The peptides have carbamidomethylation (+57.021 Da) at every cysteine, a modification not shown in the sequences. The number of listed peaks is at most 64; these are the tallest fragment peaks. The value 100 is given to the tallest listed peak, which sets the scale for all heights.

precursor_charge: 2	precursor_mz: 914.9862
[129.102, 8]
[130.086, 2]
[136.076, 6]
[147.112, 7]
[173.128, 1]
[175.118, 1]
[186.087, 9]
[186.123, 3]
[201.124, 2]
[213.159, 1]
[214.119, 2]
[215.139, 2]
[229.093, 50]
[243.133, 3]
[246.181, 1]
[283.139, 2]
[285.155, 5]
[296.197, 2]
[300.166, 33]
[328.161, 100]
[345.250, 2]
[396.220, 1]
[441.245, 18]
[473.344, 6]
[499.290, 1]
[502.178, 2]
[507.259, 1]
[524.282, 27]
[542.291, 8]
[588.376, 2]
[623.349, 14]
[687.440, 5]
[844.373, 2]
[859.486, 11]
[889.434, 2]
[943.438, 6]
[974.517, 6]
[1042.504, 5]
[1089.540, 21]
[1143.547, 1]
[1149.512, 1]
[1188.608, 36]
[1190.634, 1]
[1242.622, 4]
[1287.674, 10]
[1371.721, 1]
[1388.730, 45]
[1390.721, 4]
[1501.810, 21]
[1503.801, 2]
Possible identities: {"[+43.0058]-ANVITVVDDGDVDKVVK": 0.90}
Mods: carbamylation on the N-terminus
Source protein: Nitrogen regulatory protein P-II (NVIE_013340, A0A060HPU0)
Residues: 61-77
Protein's organism: Nitrososphaera viennensis
Ion assignments:
129.102	y1-18
130.086	y1-17
147.112	y1
173.128	TV-28 internal
186.123	NV-28 internal
201.124	TV internal
213.159	VI internal
214.119	NV internal
215.139	IT internal
229.093	b2
246.181	y2
300.166	a3
328.161	b3
345.250	y3
441.245	b4
473.344	y4
524.282	b5-18
542.291	b5
588.376	y5
623.349	b6-18
687.440	y6
859.486	y8
974.517	y9
1089.540	y10
1188.608	y11
1287.674	y12
1388.730	y13
1501.810	y14

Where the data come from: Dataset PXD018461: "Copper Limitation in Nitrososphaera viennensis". Species: Nitrososphaera viennensis EN76. The proteins were cleaved with trypsin. Instrument of acquisition: Q Exactive Plus. The software merged each recognised isotope cluster into one peak at charge 1.